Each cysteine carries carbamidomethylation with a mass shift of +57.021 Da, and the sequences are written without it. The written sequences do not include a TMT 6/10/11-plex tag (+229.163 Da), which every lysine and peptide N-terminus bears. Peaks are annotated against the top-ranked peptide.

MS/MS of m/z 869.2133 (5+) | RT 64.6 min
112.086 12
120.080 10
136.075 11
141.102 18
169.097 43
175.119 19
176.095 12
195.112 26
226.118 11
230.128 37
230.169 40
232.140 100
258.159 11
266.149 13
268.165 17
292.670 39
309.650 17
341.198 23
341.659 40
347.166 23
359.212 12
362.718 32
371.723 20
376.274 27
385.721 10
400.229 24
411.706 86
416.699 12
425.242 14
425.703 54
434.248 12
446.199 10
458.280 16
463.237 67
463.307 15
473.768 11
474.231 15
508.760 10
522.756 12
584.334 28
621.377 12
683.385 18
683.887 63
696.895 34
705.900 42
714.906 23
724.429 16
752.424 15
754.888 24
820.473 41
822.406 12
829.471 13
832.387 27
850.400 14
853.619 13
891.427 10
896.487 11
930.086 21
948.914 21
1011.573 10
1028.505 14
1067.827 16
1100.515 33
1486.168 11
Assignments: 175.119 is y1 | 232.140 is y2 | 347.166 is y3 | 309.650 is y5^2+ | 446.199 is y8^2+ | 948.914 is y19^2+ | 1067.827 is y32^3+ | 359.212 is b1 | 258.159 is b2^2+ | 341.659 is b3^2+ | 850.400 is b5 | 425.703 is b5^2+ | 474.231 is b6^2+ | 522.756 is b7^2+ | 584.334 is b3-H3PO4 | 292.670 is b3-H3PO4^2+ | 341.198 is b4-H3PO4^2+ | 752.424 is b5-H3PO4 | 832.387 is b5-H2O | 416.699 is b5-H2O^2+ | 425.242 is b6-H3PO4^2+ | 473.768 is b7-H3PO4^2+ | 822.406 is a5 | 226.118 is int. PAG | 266.149 is int. PAP | 268.165 is int. PAV | 112.086 is imm(R-NH3) | 120.080 is imm(F) | 136.075 is imm(Y) | 230.169 is intact tag
Proposed peptide: ERS[+79.9663]PAPPPPAVFPAARPEPGDGLSSPAGGSYETGDRDDGR
Estimated probability: 90%
Mass error: +0.2 ppm
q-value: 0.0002
From protein: Myocyte-specific enhancer factor 2D (MEF2D, Q14814)
Taxon: Homo sapiens
Stretches of unproven order: P4-A5, P9-D21, G22-E32, T33-D35, R36-D37

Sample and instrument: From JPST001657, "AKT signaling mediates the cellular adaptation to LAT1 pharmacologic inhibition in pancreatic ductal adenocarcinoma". Taxon: Homo sapiens. The peptides result from digestion with trypsin. The instrument used was Q Exactive.